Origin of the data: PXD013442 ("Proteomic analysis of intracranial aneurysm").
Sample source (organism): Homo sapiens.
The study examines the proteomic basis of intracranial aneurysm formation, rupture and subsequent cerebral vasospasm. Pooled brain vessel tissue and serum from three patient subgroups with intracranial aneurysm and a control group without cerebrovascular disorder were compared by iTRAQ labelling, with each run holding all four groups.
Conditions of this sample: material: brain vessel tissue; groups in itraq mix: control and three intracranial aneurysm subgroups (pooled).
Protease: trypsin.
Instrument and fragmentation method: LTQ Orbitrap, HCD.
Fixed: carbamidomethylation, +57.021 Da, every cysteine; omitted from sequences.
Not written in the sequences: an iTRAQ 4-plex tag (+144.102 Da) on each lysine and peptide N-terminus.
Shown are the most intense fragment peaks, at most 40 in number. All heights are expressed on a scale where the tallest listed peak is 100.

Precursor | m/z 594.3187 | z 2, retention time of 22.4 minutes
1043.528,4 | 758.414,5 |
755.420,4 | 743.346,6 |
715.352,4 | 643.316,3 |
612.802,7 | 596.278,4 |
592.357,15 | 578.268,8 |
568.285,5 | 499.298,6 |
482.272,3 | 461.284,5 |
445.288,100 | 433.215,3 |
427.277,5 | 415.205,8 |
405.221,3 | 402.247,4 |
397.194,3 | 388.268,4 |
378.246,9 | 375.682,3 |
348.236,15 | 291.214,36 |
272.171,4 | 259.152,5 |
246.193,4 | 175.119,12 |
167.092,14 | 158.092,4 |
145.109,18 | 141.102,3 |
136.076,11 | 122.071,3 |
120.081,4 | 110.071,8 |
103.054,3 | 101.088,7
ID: NSSYFPGK
Probability correct: 99%
Formula: C49[13C]6H82N12[15N]2O15 | Theoretical neutral mass: 1186.6226 Da | Explained intensity: 68% | Bond coverage: 6 of 7 | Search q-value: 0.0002 | From protein: Band 3 anion transport protein (SLC4A1, P02730) | Residues: 593-600 | Protein's organism: Homo sapiens | Neutral mass: 1186.623 Da | Residues whose order the peaks leave open: none
Annotated peaks:
y1	291.214
y2	348.236
y3	445.288
y4	592.357
y5	755.420
b1	259.152
b3	433.215
b4	596.278
b5	743.346
y3-H2O	427.277
b3-H2O	415.205
b4-H2O	578.268
a3	405.221
a4	568.285
a5	715.352
Imm-F	120.081
Imm-Y	136.076
whole tag	145.109